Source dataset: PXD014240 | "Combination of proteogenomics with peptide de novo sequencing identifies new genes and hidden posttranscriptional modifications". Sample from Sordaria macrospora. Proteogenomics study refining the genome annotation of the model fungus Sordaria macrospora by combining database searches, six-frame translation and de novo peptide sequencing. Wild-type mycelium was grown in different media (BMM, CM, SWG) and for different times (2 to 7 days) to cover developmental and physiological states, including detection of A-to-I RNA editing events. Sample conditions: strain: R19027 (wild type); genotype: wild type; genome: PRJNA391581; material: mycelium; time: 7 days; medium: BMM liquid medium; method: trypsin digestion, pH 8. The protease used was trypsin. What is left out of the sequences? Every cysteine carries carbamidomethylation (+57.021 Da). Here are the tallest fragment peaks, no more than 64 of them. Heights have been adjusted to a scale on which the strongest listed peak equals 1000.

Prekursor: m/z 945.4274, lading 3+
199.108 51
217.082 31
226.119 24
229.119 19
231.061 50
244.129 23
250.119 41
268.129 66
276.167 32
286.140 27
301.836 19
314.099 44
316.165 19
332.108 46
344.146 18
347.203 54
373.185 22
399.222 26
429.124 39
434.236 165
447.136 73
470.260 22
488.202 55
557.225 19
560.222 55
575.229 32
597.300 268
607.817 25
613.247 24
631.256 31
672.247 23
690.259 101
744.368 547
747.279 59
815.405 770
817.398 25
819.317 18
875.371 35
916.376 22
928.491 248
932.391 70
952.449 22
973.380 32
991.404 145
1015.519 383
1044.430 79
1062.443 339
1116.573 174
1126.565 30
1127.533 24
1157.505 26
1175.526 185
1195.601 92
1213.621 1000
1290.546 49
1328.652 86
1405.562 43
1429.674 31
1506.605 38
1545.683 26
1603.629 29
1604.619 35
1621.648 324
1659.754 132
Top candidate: DKDESDGPFAIDDTDPTSLAFYSATR (confidence 99%)
PTMs: none | Calculated mass: 2833.2566 Da | Precursor mass error: +1.3 ppm | Matched intensity: 92% | Species: Sordaria macrospora | Neutral mass: 2833.260 Da | Order taken from the database: D1-K2, D3-E4, P8-F9, T25-R26
Fragment matches:
199.108 → internal-PT
217.082 → internal-ES
226.119 → b2-H2O
229.119 → internal-ID
231.061 → internal-DD
244.129 → b2
268.129 → internal-PTS-H2O
276.167 → y2
286.140 → internal-PTS
314.099 → internal-DES-H2O
316.165 → internal-PFA
332.108 → internal-DES
344.146 → internal-IDD
347.203 → y3
373.185 → internal-GPFA
399.222 → internal-PTSL
434.236 → y4
447.136 → internal-DESD
470.260 → internal-PTSLA
488.202 → b4
557.225 → b5-H2O
575.229 → b5
597.300 → y5
672.247 → b6-H2O
690.259 → b6
744.368 → y6
747.279 → b7
815.405 → y7
928.491 → y8
973.380 → b9-H2O
991.404 → b9
1015.519 → y9
1044.430 → b10-H2O
1062.443 → b10
1116.573 → y10
1157.505 → b11-H2O
1175.526 → b11
1195.601 → y11-H2O
1213.621 → y11
1290.546 → b12
1328.652 → y12
1405.562 → b13
1506.605 → b14
1603.629 → b15-H2O
1604.619 → b15-NH3
1621.648 → b15
1659.754 → y15